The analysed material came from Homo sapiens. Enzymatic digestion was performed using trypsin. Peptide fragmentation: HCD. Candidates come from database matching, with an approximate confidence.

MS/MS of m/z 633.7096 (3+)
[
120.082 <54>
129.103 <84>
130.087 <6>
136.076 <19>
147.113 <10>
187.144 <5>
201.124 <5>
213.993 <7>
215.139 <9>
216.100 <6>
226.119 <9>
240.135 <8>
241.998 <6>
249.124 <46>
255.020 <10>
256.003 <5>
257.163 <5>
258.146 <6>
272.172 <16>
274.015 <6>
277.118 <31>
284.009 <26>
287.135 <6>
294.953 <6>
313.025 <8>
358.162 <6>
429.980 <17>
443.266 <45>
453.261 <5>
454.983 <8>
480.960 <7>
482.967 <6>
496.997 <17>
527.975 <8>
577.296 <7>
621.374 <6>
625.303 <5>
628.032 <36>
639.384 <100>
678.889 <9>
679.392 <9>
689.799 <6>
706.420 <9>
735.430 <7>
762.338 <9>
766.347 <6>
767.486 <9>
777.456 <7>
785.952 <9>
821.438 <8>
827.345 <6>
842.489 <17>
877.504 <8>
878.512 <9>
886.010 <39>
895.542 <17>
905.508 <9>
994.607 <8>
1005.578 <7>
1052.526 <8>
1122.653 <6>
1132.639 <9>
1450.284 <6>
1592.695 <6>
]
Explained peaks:
147.11 y1
639.38 y6
767.49 y7
895.54 y8
994.61 y9
1122.65 y10
678.89 y12²⁺
735.43 y13²⁺
785.95 y14²⁺
842.49 y15²⁺
886.01 y16²⁺
706.42 b6
777.46 b7
905.51 b8
453.26 b8²⁺
1132.64 b10
679.39 b12²⁺
129.10 y1-H2O
130.09 y1-NH3
257.16 y2-H2O
258.15 y2-NH3
878.51 y8-NH3
877.50 y16-NH3²⁺
628.03 precursor-NH3³⁺
136.08 Y immonium
Top candidate: KSLTIYAQVQKPGPLQK
Match probability: 99%
Competing matches: none in contention
Modified residues: none; Elemental formula: C87H147N23O24; Error: +4.2 ppm; Matched intensity: 49%; Protein: Signaling lymphocytic activation molecule (SLAMF1, Q13291); Protein positions: 276-292; Organism: Homo sapiens; Measured neutral mass: 1898.107 Da